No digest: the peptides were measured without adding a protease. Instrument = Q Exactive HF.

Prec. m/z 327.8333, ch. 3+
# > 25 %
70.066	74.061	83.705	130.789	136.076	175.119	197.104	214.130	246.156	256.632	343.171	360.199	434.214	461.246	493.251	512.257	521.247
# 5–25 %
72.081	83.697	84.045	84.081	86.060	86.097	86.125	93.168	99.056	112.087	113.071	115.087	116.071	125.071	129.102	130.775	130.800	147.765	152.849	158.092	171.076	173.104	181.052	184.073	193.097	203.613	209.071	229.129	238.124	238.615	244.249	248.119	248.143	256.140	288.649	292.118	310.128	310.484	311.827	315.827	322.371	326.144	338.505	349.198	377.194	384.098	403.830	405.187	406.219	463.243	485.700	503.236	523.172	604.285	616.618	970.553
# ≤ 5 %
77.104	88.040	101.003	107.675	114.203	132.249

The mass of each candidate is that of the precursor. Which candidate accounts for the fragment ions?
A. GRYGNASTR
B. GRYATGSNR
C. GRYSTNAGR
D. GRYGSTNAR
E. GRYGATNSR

GRYGSTNAR, labeled D.

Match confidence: firm
What each peak is:
360.199: y3
434.214: b4
136.076: imm Y
246.156: y2
175.119: y1
214.130: b2
74.061: imm T
197.104: b2-NH3
343.171: y3-NH3
493.251: a5
461.246: y4
521.247: b5
377.194: b3
112.087: imm R-NH3
503.236: b5-H2O
406.219: a4
229.129: y2-NH3
349.198: a3
604.285: b6-H2O
158.092: y1-NH3
99.056: b2-NH3²⁺